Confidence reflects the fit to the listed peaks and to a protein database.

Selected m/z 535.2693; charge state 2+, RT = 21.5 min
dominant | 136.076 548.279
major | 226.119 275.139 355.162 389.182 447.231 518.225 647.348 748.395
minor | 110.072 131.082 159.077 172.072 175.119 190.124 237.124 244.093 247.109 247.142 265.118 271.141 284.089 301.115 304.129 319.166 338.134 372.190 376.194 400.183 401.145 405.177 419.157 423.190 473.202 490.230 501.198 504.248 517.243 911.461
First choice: GTYTVTASNR (99%)
Molecular formula: C44H72N14O17
Share of listed intensity explained: 54%
Bonds covered: 7 of 9
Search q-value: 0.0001
Protein match: Titin (TTN, Q8WZ42)
Residues: 16400-16409
Taxon: Homo sapiens
Observed mass: 1068.524 Da
Explained peaks: 131.082 is a2, 136.076 is imm. Y, 159.077 is b2, 175.119 is y1, 237.124 is internal TY-CO, 247.109 is internal TY-H2O, 265.118 is internal TY, 304.129 is b3-H2O, 376.194 is y3, 405.177 is b4-H2O, 423.190 is b4, 447.231 is y4, 504.248 is b5-H2O, 548.279 is y5, 647.348 is y6, 748.395 is y7, 911.461 is y8

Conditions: Sample origin: Homo sapiens. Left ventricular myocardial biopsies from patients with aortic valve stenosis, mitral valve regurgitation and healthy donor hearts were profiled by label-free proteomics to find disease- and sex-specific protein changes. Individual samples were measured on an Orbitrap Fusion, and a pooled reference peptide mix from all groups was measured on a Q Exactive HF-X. Conditions of this sample: run type: pooled QC; method: Q Exactive HF-X, label-free data-dependent acquisition, unfractionated. Protease for the digest: trypsin. Note that fragmentation was by HCD.